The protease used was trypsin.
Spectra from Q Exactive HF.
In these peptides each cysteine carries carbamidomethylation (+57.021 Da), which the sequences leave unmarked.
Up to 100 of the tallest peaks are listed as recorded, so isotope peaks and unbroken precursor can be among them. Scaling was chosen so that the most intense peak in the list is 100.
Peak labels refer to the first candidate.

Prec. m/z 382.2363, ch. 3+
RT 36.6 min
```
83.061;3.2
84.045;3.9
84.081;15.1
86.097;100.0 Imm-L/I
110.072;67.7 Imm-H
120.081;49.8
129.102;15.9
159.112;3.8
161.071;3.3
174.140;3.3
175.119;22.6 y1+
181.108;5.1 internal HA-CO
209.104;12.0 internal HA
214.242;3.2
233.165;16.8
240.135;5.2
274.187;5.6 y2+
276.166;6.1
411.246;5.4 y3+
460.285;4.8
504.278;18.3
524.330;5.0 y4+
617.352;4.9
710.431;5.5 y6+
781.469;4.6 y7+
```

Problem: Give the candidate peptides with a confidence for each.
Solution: ILHASVLHVR [0.99]

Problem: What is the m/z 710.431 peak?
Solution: The peak at m/z 710.431 comes from y6+, that is, the last 6 residues (SVLHVR), charge 1+.